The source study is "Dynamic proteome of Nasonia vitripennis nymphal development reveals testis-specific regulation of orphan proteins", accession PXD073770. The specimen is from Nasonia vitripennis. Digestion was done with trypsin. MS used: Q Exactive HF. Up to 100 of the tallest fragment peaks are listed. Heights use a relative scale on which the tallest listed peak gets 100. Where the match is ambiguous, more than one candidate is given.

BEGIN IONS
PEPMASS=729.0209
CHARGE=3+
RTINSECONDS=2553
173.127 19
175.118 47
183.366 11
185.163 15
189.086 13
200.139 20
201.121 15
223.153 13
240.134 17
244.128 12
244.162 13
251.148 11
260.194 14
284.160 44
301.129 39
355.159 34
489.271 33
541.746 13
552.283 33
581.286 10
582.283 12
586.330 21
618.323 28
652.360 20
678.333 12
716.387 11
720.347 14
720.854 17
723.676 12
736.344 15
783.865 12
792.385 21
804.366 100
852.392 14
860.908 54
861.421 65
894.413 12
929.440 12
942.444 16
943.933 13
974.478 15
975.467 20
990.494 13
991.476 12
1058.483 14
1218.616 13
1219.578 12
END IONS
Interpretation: STLYHIDHDLEDKENSLR
Assignment confidence: 0.99
Could also be: none in contention
Mods: none; Precursor mass error: -1.8 ppm; Bonds covered: 11 of 17; From protein: Tektin (100117356, A0A7M7H5I6); Protein positions: 179-196; Order not shown by the fragments: S1-T2, I6-D7, E11-K13, N15-L17
Marked peaks: y1 (175.118) | y4 (489.271) | y5 (618.323) | y8 (990.494) | y9++ (552.283) | y10 (1218.616) | y11++ (678.333) | y13++ (792.385) | y14++ (860.908) | y15++ (942.444) | b2 (189.086) | b9++ (541.746) | y13-NH3++ (783.865) | y14-NH3++ (852.392) | b3-H2O (284.160)